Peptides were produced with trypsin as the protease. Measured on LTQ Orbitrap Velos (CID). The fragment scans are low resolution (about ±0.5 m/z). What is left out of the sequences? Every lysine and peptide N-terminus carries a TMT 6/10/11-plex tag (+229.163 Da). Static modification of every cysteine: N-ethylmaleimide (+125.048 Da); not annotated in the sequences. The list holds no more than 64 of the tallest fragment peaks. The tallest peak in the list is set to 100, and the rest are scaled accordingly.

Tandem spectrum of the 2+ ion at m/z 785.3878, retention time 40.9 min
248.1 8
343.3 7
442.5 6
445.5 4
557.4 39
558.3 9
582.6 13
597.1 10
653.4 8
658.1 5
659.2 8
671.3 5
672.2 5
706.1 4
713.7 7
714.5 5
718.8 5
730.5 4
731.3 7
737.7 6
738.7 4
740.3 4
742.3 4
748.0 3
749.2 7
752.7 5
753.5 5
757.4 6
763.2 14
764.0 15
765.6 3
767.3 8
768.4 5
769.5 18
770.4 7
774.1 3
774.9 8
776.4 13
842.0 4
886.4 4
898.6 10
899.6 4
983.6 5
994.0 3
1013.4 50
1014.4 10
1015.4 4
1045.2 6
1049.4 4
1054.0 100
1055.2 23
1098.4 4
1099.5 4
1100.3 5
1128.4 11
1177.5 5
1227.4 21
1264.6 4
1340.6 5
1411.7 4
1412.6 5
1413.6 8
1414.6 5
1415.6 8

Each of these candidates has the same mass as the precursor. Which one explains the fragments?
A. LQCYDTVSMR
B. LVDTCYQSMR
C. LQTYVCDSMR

Candidate B, LVDTCYQSMR. Count the b and y ions that match: 5 for A, 11 for B and 5 for C.

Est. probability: 99%
Explained peaks: {"343.3": "b1", "442.5": "b2", "557.4": "b3", "558.3": "b3 M+1", "776.4": "precursor-H2O++", "886.4": "b5", "1013.4": "y7", "1014.4": "y7 M+1", "1049.4": "b6", "1128.4": "y8", "1177.5": "b7", "1227.4": "y9", "1264.6": "b8"}